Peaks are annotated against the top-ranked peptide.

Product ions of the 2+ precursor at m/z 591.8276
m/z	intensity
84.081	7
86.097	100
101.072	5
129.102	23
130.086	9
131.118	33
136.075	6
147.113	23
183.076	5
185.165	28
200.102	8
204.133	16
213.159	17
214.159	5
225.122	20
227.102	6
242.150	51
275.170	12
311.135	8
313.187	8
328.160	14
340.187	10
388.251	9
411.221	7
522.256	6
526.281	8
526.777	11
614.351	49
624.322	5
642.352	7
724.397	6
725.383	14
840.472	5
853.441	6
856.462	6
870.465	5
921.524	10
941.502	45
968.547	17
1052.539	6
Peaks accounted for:
| m/z | ion |
|---|---|
| 147.11 | y1 +K |
| 204.13 | y2 +G |
| 275.17 | y3 +A |
| 388.25 | y4 +L |
| 614.35 | y6 +PE |
| 870.47 | y8 +QQ |
| 941.50 | y9 +A |
| 242.15 | b2 +IQ |
| 313.19 | b3 +A |
| 129.10 | y1-H2O |
| 130.09 | y1-NH3 |
| 724.40 | y7-H2O |
| 725.38 | y7-NH3 |
| 853.44 | y8-NH3 |
| 1052.54 | y10-NH3 |
| 526.28 | y10-H2O(2+) |
| 526.78 | y10-NH3(2+) |
| 225.12 | b2-NH3 |
| 200.10 | internal-QA |
| 227.10 | internal-PE |
| 328.16 | internal-QAQ |
| 340.19 | internal-PEL |
| 411.22 | internal-PELA |
| 84.08 | immonium K-NH3 |
| 86.10 | immonium L/I |
| 101.07 | immonium Q |
First choice: IQAQQPELAGK [confident]
Elemental formula: C51H87N15O17
Monoisotopic mass: 1181.6404 Da
Error: +0.2 ppm
Bonds covered: 7 of 10
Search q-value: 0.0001
Source protein: Polyadenylate-binding protein (ASPBRDRAFT_119992, A0A1L9UU64)
Organism: Aspergillus brasiliensis
Precursor neutral mass: 1181.641 Da

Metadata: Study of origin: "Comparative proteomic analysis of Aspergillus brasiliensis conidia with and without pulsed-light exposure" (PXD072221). The biological source of the sample is Aspergillus brasiliensis CBS 101740. Protein cleavage by trypsin. Data were collected on Q Exactive HF.